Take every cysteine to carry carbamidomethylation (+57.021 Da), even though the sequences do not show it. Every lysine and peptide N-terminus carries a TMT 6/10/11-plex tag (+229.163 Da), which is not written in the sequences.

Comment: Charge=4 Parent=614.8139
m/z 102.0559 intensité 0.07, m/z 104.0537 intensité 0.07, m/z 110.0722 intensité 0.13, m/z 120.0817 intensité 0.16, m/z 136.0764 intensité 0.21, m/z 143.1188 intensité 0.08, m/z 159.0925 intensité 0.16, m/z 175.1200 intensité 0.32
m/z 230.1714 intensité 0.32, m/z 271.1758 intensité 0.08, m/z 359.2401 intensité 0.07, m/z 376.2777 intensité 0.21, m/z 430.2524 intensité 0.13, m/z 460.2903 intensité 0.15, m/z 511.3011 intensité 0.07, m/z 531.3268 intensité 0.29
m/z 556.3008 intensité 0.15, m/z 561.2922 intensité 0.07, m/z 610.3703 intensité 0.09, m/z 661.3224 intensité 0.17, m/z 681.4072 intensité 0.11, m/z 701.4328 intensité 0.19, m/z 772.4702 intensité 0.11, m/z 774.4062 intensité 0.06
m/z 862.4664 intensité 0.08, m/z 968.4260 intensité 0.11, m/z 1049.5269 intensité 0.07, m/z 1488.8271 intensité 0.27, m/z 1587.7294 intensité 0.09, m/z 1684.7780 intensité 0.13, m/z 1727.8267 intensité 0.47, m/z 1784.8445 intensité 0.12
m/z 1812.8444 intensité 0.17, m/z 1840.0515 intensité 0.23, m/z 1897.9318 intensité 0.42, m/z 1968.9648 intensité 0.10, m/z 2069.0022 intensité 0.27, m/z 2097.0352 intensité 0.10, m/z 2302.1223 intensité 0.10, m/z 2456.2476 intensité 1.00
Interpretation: unidentified

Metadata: Species: Cupriavidus necator H16. Sample details: strain: H16; material: cells. The enzyme used for digestion was trypsin. Instrument: Q Exactive. Fragment m/z values are singly charged equivalents where a charge could be assigned, and as recorded otherwise.